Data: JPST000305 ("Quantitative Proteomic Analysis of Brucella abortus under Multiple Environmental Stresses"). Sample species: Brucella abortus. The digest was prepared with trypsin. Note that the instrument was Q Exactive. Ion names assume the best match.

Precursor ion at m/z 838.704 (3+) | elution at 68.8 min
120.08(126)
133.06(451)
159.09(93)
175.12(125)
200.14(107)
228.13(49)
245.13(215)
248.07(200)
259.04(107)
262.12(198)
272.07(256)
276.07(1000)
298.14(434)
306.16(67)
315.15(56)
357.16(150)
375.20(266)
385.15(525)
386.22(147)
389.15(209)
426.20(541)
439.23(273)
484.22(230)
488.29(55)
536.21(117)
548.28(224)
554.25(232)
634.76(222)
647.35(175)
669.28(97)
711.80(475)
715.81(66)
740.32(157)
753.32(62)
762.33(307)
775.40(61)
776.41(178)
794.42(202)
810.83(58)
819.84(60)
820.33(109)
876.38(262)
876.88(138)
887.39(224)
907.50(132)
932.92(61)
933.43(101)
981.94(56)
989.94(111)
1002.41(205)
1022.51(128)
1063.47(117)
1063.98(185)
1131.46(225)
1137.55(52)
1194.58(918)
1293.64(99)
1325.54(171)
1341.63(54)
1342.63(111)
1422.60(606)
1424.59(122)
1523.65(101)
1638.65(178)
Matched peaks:
175.12	y1
439.23	y3
554.25	y4
669.28	y5
740.32	y6
887.39	y7
1002.41	y8
1131.46	y9
634.76	y10++
1325.54	y11
1422.60	y12
711.80	y12++
1523.65	y13
762.33	y13++
1638.65	y14
819.84	y14++
876.38	y15++
932.92	y16++
989.94	y17++
1063.47	y18++
276.07	b2
389.15	b3
536.21	b4
753.32	y13-H2O++
810.83	y14-H2O++
248.07	a2
200.14	internal NL-CO
228.13	internal NL
262.12	internal FN
375.20	internal IFN
488.29	internal IFNL
120.08	imm(F)
820.33	y14++ isotope
933.43	y16++ isotope
1063.98	y18++ isotope
First choice: DC[Carbamidomethyl]IFNLLDTPGHEDFADDTYR
Confidence: 0.99
Chemical formula: C109H156N28O39S; Calculated mass: 2513.0805 Da; Cleavages seen: 18 of 20; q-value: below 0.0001; From protein: Peptide chain release factor 3 (prfC, Q576Q3); Neutral mass: 2513.090 Da